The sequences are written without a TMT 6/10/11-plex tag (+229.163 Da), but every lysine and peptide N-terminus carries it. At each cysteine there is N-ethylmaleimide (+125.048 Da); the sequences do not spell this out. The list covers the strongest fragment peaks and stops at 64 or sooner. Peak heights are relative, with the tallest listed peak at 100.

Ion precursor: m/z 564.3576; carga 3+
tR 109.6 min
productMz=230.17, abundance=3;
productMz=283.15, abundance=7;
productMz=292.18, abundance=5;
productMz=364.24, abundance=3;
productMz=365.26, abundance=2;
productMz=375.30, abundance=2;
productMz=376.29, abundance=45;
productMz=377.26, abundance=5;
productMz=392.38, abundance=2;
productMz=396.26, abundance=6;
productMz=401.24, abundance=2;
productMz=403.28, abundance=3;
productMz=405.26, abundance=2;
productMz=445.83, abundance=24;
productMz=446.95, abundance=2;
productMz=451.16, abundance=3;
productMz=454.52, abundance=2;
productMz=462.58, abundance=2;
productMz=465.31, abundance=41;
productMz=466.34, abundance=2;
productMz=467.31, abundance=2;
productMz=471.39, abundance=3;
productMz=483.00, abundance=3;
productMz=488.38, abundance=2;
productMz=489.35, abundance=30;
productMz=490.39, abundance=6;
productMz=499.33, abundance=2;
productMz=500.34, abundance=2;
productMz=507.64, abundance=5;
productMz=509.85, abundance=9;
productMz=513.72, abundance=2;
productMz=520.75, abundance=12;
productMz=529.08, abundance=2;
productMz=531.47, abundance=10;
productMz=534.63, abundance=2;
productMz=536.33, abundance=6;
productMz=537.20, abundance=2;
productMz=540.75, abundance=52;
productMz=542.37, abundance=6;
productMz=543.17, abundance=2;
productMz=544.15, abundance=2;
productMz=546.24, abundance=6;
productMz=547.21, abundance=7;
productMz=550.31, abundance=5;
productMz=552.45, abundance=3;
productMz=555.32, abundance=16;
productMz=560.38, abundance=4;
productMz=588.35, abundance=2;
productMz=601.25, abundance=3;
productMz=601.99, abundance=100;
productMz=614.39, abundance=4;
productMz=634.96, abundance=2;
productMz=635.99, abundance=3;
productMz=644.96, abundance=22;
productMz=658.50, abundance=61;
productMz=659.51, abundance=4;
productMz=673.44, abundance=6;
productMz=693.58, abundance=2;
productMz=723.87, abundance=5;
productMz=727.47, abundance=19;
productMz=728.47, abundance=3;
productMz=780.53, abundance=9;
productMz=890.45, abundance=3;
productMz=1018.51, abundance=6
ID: AAEILYQLALK (confidence 99%)
Modified residues: only the fixed ones | Molecular formula: C74[13C]8H137N15[15N]2O20 | Monoisotopic mass: 1690.0435 Da | Precursor mass error: +4.4 ppm | Share of listed intensity explained: 55% | Precursor neutral mass: 1690.051 Da
Matched peaks:
y1+: 376.29
y2+: 489.35
y3+: 560.38
y4+: 673.44
y5++: 401.24
y6++: 483.00
b4+: 614.39
b5+: 727.47
b5++: 364.24
b6+: 890.45
b6++: 445.83
b7+: 1018.51
b7++: 509.85
b9++: 601.99
b10++: 658.50
y2-H2O+: 471.39
y3-H2O+: 542.37
y1+ isotope: 377.26
y2+ isotope: 490.39
b5+ isotope: 728.47

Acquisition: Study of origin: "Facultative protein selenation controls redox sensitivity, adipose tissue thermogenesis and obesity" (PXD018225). The specimen is from Mus musculus. Protein digestion was performed with trypsin. Instrument: LTQ Orbitrap Velos (fragmentation by CID). Fragments were measured at unit resolution, so match them within 0.5 m/z.